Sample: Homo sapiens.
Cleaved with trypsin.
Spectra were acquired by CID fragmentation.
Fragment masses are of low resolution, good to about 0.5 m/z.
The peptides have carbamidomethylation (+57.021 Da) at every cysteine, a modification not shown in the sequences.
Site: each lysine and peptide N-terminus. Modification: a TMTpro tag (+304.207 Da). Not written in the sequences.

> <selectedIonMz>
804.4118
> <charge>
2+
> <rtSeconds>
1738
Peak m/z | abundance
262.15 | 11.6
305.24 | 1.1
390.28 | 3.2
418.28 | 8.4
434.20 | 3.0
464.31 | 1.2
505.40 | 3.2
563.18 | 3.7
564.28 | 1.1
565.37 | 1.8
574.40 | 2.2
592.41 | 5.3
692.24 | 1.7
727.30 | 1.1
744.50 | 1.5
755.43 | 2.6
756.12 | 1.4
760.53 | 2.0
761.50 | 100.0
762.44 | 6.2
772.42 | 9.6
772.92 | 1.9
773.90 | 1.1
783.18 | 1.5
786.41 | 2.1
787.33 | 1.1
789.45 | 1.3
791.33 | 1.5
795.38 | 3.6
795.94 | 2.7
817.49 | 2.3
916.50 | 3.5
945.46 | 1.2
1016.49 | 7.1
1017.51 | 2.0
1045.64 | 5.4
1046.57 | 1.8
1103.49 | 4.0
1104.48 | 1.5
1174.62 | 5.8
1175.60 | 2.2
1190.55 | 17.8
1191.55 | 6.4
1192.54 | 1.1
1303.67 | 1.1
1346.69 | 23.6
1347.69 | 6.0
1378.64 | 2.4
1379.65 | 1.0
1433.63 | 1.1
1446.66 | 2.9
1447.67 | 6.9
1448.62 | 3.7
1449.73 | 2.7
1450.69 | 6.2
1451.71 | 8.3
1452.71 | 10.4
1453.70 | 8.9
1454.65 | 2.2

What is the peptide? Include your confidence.
#1 ISSPQVEEGDSR - 0.99

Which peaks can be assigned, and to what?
{"y2": 262.15, "a1": 390.28, "b1": 418.28, "y4": 434.20, "b2": 505.40, "y5": 563.18, "b3-H2O": 574.40, "b3": 592.41, "precursor-H2O++": 795.38, "b5": 817.49, "b6": 916.50, "y9": 1016.49, "y9 M+1": 1017.51, "b7": 1045.64, "b7 M+1": 1046.57, "y10": 1103.49, "y10 M+1": 1104.48, "b8": 1174.62, "b8 M+1": 1175.60, "y11": 1190.55, "y11 M+1": 1191.55, "b10": 1346.69, "b10 M+1": 1347.69}

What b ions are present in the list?
b1, b2, b3, b5, b6, b7, b8 and b10.